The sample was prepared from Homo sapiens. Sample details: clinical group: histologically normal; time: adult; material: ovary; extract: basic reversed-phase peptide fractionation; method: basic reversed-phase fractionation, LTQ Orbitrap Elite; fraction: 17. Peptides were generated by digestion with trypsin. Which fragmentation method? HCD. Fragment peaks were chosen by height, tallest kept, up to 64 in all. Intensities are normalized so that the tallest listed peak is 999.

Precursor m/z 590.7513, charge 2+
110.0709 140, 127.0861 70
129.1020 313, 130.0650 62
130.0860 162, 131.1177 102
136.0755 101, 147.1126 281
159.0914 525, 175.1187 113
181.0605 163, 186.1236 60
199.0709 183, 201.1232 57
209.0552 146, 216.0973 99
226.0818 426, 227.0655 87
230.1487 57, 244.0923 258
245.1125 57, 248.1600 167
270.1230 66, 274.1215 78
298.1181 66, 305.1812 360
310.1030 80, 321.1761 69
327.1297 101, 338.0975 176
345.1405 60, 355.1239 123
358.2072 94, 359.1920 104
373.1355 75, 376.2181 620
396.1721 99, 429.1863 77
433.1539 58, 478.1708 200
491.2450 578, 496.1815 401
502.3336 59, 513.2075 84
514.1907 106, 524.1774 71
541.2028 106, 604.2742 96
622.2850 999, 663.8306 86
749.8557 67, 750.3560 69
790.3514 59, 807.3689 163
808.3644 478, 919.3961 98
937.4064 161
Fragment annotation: y1+ (147.1126) | y2+ (248.1600) | y3+ (305.1812) | y4+ (376.2181) | y5+ (491.2450) | y6+ (622.2850) | y7+ (808.3644) | y8+ (937.4064) | b2+ (244.0923) | b3+ (373.1355) | y1-H2O+ (129.1020) | y1-NH3+ (130.0860) | y2-H2O+ (230.1487) | y4-H2O+ (358.2072) | y4-NH3+ (359.1920) | y6-H2O+ (604.2742) | y7-H2O+ (790.3514) | y7-NH3++ (396.1721) | y8-H2O+ (919.3961) | b2-H2O+ (226.0818) | b2-NH3+ (227.0655) | b3-H2O+ (355.1239) | b4-H2O+ (541.2028) | a2+ (216.0973) | a3+ (345.1405) | internal WMD (433.1539) | Imm-W (159.0914)
Ranking:
  ENEWMDAGTK	0.99
Modified residues: none; Calculated mass: 1179.4866 Da; Mass error: +1.2 ppm; Source protein: Phosphate-regulating neutral endopeptidase PHEX (PHEX, P78562); Observed mass: 1179.488 Da; Order not shown by the fragments: E1-N2